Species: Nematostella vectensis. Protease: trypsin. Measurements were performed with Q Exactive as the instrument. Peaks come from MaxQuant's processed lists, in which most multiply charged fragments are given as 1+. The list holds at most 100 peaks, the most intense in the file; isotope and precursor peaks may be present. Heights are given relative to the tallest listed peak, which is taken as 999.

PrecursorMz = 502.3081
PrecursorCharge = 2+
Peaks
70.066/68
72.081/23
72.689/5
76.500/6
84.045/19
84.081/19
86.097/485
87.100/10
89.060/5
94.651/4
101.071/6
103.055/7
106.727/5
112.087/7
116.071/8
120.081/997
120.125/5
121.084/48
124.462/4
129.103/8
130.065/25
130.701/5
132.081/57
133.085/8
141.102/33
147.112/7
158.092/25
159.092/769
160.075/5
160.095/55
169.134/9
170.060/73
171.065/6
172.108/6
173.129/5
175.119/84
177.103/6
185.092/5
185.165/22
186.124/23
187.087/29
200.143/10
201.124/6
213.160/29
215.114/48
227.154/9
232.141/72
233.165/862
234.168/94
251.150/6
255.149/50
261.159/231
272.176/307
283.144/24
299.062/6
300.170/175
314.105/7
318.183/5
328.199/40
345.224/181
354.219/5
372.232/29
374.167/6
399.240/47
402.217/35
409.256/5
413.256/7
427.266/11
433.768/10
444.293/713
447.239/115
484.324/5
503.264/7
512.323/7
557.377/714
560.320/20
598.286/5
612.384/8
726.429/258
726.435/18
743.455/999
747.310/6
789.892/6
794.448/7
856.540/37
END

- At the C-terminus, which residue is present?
  The residue is arginine (R).

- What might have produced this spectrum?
  - FLWIVIGR (very high, 99%)

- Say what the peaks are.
  V immonium	72.081
L/I immonium	86.097
L/I immonium M+1	87.100
R-NH3 immonium	112.087
F immonium	120.081
F immonium M+1	121.084
y1-NH3	158.092
W immonium	159.092
W immonium M+1	160.095
y1	175.119
int(IV-CO)	185.165
int(IV)	213.160
y2-NH3	215.114
y2	232.141
a2	233.165
a2 M+1	234.168
b2	261.159
int(LW-CO)	272.176
int(LW)	300.170
y3-NH3	328.199
y3	345.224
y6²⁺	372.232
int(WIV)	399.240
int(LWI)	413.256
y4-NH3	427.266
y4	444.293
b3	447.239
int(LWIV)	512.323
y5	557.377
b4	560.320
y6-NH3	726.429
y6	743.455
y7	856.540

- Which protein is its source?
  Lipoxygenase domain-containing protein (NEMVEDRAFT_v1g233852, A8DV88), residues 148 to 155.

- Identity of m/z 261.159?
  m/z 261.159 = b2; the first 2 residues (FL), charge 1+.